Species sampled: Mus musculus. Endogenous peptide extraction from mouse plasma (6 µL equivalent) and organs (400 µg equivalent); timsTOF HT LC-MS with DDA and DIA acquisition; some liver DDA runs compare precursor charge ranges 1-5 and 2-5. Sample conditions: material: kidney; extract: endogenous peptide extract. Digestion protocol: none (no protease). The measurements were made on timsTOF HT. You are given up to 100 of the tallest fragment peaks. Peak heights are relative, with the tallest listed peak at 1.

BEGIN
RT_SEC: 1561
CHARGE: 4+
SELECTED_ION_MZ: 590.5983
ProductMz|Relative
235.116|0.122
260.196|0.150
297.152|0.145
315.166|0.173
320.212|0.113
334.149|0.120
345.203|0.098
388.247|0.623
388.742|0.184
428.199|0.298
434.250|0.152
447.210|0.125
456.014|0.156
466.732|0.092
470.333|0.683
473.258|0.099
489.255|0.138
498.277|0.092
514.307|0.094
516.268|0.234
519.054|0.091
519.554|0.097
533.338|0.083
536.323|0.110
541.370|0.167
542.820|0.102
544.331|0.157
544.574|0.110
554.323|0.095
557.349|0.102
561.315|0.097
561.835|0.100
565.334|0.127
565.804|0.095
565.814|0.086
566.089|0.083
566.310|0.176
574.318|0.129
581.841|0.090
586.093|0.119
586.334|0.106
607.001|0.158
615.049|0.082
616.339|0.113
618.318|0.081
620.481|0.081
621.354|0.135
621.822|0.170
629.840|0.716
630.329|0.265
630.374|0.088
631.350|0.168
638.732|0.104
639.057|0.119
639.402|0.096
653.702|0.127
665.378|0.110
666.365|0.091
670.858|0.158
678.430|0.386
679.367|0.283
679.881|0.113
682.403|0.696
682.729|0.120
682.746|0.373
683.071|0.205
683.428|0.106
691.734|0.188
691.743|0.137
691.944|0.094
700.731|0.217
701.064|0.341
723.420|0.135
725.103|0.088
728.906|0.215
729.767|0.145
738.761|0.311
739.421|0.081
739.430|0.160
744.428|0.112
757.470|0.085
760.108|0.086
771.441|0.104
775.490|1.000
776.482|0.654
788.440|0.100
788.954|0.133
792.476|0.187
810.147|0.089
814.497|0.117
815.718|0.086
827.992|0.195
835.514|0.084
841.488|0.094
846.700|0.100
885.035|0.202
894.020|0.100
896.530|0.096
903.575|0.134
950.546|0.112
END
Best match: (ac)-GSKMASATRVVQVVKPHAPLIK
Assignment confidence: very strong, 99%
Modifications: acetylation on the N-terminus | Elemental formula: C105H183N31O28S | Calculated monoisotopic mass: 2358.3570 Da | Error: +3.0 ppm | Intensity explained: 45% | Bonds covered: 15 of 21 | Order not shown by the fragments: G1-S2, S6-R9, P19-L20, I21-K22
Matched peaks: 775.490 (y7+), 629.840 (b12++), 682.403 (y19+++), 470.333 (y4+), 388.247 (y7++), 678.430 (y6+), 701.064 (b20+++ isotope), 428.199 (b4-H2O+), 679.367 (b13++), 516.268 (b10++), 700.731 (b20+++), 728.906 (b14++), 315.166 (b3+), 541.370 (y5+), 607.001 (b17+++), 670.858 (b13-NH3++), 434.250 (KPHA internal), 260.196 (y2+), 297.152 (b3-H2O+), 903.575 (y8+), 586.093 (precursor-H2O++++), 586.334 (precursor-NH3++++), 638.732 (y18+++), 561.315 (b16+++), 565.804 (b11++), 841.488 (b16++), 466.732 (b9++), 725.103 (y20+++), 615.049 (y17+++)